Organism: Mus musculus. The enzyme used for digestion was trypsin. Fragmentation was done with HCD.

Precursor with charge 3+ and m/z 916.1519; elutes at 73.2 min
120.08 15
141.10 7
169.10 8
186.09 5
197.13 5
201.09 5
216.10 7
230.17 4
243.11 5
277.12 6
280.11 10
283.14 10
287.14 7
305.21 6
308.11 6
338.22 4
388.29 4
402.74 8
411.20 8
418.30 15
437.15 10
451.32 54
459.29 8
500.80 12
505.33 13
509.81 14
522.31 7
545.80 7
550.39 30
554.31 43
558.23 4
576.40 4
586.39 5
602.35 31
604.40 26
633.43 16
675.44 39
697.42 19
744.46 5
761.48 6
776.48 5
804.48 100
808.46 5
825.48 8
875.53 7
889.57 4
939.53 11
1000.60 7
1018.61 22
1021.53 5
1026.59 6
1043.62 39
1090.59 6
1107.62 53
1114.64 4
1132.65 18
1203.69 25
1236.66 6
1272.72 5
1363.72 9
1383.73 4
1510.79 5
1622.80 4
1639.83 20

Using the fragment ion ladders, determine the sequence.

The precursor ion at m/z 916.1519 carries charge 3+, so its neutral mass is 2745.434 Da.

y ladder as read from the C-terminus, with water plus a proton (19.018) as the base:
y1 451.32: +432.30 = K(+304.21)
y2 550.39: +99.07 = V
y3 697.42: +147.03 = M(+15.99)
y4 825.48: +128.06 = Q
y5 939.53: +114.05 = N
y7 1107.62: +168.09 = a gap, perhaps A + P
y8 1236.66: +129.04 = E
y9 1383.73: +147.07 = F
The last y ion falls 1362.71 short of MH+, which corresponds to a gap that this step does not resolve

Take a proton (1.007) as the start and read the b series from the N-terminus:
b1 418.30: +417.29 = L/I with the terminal +304.21
b2 505.33: +87.03 = S
b3 604.40: +99.07 = V
b4 675.44: +71.04 = A
b5 804.48: +129.04 = E
b7 1018.61: +214.13 = a gap, perhaps L/I + T
b8 1132.65: +114.04 = N
b9 1203.69: +71.04 = A
b10 1363.72: +160.03 = C(+57.02)
b11 1510.79: +147.07 = F
b12 1639.83: +129.04 = E

Combined: [TMTpro]-LSVAE{214.13}NAC[Carbamidomethyl]FE{168.09}NQM[Oxidation]VK[TMTpro]. These steps give only the mass of each gap. L = Leu or Ile.

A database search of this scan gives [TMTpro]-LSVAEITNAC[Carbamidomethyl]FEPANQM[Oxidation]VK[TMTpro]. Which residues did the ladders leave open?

214.13 = IT (calculated 214.132)
168.09 = PA (calculated 168.090)
The whole peptide comes to 2745.433 Da, against 2745.434 measured.

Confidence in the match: confident
Assignments:
451.32  y1+
550.39  y2+
697.42  y3+
825.48  y4+
939.53  y5+
1107.62  y7+
554.31  y7++
1236.66  y8+
1383.73  y9+
418.30  b1+
505.33  b2+
604.40  b3+
675.44  b4+
804.48  b5+
1018.61  b7+
1132.65  b8+
1203.69  b9+
1363.72  b10+
1510.79  b11+
1639.83  b12+
633.43  y3-CH4SO+
761.48  y4-CH4SO+
808.46  y4-NH3+
875.53  y5-CH4SO+
1043.62  y7-CH4SO+
1090.59  y7-NH3+
522.31  y7-CH4SO++
545.80  y7-NH3++
586.39  b3-H2O+
1000.60  b7-H2O+
1114.64  b8-H2O+
1622.80  b12-NH3+
576.40  a3+
776.48  a5+
141.10  PA-CO internal
169.10  PA internal
186.09  NA internal
201.09  AE internal
216.10  TN internal
243.11  NQ internal
277.12  FE internal
280.11  C[Carbamidomethyl]F-CO internal
283.14  PAN internal
287.14  TNA internal
308.11  C[Carbamidomethyl]F internal
411.20  PANQ internal
437.15  C[Carbamidomethyl]FE internal
558.23  PANQM[Oxidation] internal
120.08  Imm-F
305.21  tag ion